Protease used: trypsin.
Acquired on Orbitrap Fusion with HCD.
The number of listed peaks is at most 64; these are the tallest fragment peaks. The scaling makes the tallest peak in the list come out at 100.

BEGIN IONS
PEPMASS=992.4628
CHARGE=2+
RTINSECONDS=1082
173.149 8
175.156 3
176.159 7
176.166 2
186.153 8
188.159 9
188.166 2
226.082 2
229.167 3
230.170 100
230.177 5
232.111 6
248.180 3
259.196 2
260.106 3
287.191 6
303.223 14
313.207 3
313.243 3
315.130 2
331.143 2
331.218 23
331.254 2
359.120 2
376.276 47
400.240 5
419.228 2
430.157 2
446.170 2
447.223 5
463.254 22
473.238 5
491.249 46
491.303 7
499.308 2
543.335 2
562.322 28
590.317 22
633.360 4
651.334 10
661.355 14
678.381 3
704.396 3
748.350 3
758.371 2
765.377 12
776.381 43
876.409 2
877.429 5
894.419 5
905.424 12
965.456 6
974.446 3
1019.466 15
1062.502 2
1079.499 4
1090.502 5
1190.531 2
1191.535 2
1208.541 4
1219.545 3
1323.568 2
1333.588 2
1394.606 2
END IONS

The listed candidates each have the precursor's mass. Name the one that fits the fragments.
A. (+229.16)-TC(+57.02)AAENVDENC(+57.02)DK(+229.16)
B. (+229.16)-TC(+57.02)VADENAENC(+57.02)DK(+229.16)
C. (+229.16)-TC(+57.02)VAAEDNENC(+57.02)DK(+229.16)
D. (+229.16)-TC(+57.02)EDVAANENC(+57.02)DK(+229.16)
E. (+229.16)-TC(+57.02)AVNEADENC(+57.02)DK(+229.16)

Answer: B, (+229.16)-TC(+57.02)VADENAENC(+57.02)DK(+229.16).

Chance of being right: 0.99
Peak annotations: 376.276 y1 | 491.303 y2 | 651.334 y3 | 765.377 y4 | 894.419 y5 | 965.456 y6 | 1079.499 y7 | 1208.541 y8 | 1323.568 y9 | 1394.606 y10 | 331.218 b1 | 491.249 b2 | 590.317 b3 | 661.355 b4 | 776.381 b5 | 905.424 b6 | 1019.466 b7 | 1090.502 b8 | 1219.545 b9 | 1333.588 b10 | 748.350 y4-NH3 | 876.409 y5-H2O | 1190.531 y8-H2O | 473.238 b2-H2O | 758.371 b5-H2O | 303.223 a1 | 463.254 a2 | 562.322 a3 | 633.360 a4 | 877.429 a6 | 1062.502 a8 | 232.111 internal-C(+57.02)V-CO | 260.106 internal-C(+57.02)V | 315.130 internal-ENA | 331.143 internal-C(+57.02)VA | 359.120 internal-DEN | 430.157 internal-ADEN | 446.170 internal-C(+57.02)VAD | 230.170 tag ion | 1191.535 y8-H2O iso1